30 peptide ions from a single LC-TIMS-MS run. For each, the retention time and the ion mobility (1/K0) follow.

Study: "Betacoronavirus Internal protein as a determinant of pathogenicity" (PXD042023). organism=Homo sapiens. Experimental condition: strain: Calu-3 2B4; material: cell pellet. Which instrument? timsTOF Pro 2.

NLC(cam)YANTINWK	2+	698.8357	35.2	0.994
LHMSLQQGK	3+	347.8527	14.9	0.693
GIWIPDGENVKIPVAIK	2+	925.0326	45.0	1.203
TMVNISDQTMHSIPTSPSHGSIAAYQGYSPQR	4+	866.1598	36.9	1.074
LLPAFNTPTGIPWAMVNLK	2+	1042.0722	53.8	1.212
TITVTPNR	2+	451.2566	15.4	0.778
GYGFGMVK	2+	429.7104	27.9	0.796
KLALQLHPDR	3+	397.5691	17.9	0.771
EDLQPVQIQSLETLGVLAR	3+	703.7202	50.9	0.964
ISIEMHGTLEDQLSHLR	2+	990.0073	39.4	1.249
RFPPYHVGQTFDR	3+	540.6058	24.9	0.863
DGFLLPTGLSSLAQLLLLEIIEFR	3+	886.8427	58.6	1.126
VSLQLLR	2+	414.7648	33.5	0.793
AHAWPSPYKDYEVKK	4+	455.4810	19.9	0.767
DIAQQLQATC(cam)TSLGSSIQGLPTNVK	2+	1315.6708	48.2	1.342
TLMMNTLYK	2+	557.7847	33.2	0.907
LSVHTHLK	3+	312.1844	9.2	0.664
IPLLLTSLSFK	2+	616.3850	50.5	0.971
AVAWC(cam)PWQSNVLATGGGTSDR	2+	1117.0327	43.6	1.250
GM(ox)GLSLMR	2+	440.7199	24.7	0.809
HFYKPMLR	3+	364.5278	15.4	0.741
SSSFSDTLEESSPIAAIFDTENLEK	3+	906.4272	53.6	1.137
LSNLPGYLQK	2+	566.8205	29.8	0.907
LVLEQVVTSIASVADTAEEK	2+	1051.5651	54.4	1.231
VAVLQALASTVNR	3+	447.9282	42.7	0.785
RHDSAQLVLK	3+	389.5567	11.5	0.745
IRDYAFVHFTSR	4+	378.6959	28.1	0.756
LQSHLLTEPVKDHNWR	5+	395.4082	23.3	0.760
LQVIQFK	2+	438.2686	31.8	0.790
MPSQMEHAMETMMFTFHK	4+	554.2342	44.5	0.851